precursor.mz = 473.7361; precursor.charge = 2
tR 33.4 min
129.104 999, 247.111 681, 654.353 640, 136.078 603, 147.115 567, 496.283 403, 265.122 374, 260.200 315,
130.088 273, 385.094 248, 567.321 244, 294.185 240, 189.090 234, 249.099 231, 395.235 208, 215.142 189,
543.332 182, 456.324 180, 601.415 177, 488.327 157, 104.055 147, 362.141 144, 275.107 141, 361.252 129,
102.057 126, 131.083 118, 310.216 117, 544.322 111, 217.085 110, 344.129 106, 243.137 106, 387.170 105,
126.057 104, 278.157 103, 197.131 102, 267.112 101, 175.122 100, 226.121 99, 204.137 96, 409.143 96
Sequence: EYSATTFK
Match confidence: 99%
Mods: none; Formula: C43H63N9O15; Mass error: +14.0 ppm; Backbone bonds with an ion: 6 of 7; Species: Carnobacterium maltaromaticum; Observed mass: 945.458 Da
Fragment ions:
m/z 147.115: y1
m/z 294.185: y2
m/z 395.235: y3
m/z 496.283: y4
m/z 567.321: y5
m/z 654.353: y6
m/z 129.104: y1-H2O
m/z 130.088: y1-NH3
m/z 275.107: b2-H2O
m/z 362.141: b3-H2O
m/z 102.057: a1
m/z 265.122: a2
m/z 136.078: Y immonium

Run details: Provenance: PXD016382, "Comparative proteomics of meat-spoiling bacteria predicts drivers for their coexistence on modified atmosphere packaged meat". The sample: material: bacterial cells; medium: meat simulation medium; time: exponential growth phase. Digestion: trypsin. The mass spectrometer used was Q Exactive HF-X, with HCD as the fragmentation method.